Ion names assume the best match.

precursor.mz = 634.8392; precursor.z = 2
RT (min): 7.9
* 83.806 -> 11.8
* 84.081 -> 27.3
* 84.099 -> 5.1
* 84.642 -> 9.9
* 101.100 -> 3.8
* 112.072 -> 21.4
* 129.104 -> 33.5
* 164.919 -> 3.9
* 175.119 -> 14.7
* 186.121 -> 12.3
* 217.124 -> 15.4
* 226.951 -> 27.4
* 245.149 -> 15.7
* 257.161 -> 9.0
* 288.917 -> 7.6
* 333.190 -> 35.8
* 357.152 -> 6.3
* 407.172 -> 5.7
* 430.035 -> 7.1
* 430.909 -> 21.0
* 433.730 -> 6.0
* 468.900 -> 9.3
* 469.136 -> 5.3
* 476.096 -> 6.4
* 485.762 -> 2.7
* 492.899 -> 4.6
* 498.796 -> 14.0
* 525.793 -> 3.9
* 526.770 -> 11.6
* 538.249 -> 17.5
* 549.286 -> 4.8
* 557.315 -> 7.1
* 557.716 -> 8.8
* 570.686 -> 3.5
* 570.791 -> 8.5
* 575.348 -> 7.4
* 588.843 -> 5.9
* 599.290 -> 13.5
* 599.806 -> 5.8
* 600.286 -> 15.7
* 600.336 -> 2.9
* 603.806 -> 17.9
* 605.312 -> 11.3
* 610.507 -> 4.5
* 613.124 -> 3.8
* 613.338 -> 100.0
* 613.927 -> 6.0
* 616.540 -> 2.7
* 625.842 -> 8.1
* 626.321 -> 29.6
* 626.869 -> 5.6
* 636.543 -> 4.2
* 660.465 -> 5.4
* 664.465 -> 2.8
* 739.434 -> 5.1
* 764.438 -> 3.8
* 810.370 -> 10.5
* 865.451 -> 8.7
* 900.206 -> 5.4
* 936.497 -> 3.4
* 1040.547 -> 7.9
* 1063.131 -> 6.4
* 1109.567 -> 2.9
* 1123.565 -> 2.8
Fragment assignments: y1 +R = 175.119; y3 +GT = 333.190; y5 +HE = 599.290; y10++ = 570.791; b2 +KG = 186.121; b3 +A = 257.161; b5 +EK[+43.0058] = 557.315; b8 +IHE = 936.497; y7-H2O = 865.451; y7-NH3++ = 433.730; y10-NH3 = 1123.565; parent-H2O++ = 625.842; parent-NH3++ = 626.321; imm. K-NH3 = 84.081
Rank 1: KGAEK[+43.0058]IHEGTR
Reliability: probable
Modified residues: carbamylation on K5
Theoretical neutral mass: 1267.6633 Da
Mass error: +0.4 ppm
Explained intensity: 26%
Cleavages seen: 7 of 10
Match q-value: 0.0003
Taxon: Haloferax mediterranei
Precursor neutral mass: 1267.664 Da
Order taken from the database: E4-K5, H7-E8, G9-T10

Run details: Organism: Haloferax mediterranei ATCC 33500. Protein digestion was performed with trypsin. Method used for fragmentation: CID.